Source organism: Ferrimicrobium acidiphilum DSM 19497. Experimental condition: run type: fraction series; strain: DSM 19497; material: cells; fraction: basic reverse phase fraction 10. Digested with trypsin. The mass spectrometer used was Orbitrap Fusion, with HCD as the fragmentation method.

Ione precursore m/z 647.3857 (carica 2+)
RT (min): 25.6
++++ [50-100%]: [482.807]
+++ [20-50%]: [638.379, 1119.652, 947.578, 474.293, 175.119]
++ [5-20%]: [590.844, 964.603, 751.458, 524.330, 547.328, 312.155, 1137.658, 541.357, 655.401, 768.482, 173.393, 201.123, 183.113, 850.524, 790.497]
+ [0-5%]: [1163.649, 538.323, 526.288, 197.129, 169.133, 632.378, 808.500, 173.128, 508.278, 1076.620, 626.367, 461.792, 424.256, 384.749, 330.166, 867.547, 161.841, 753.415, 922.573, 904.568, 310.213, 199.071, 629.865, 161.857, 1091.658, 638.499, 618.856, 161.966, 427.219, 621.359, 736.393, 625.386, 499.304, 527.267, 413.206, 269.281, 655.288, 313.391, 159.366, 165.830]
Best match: LSEPVLNPIRR, 99%
Error: +0.3 ppm | Bonds covered: 8 of 10 | Source protein: YGGT family protein (FEAC_15650, A0A0D8FU24) | Precursor neutral mass: 1292.757 Da | Residues the ladder does not order: P8-R10
Fragment ions:
ion	m/z
y1	175.12
y4	541.36
y5	655.40
y6	768.48
y6(2+)	384.75
y7	867.55
y8	964.60
y8(2+)	482.81
y9(2+)	547.33
y10(2+)	590.84
b2	201.12
b3	330.17
b4	427.22
b5	526.29
b7	753.42
b10	1119.65
y4-NH3	524.33
y6-NH3	751.46
y7-NH3	850.52
y8-NH3	947.58
y8-NH3(2+)	474.29
y9-NH3	1076.62
y9-H2O(2+)	538.32
y10-NH3	1163.65
b2-H2O	183.11
b3-H2O	312.16
b5-H2O	508.28
b6-H2O	621.36
b7-NH3	736.39
a2	173.13
a10	1091.66
parent-H2O(2+)	638.38
int(PV-CO)	169.13
int(PV)	197.13
int(PVL)	310.21
int(SEPV)	413.21
int(PVLN)	424.26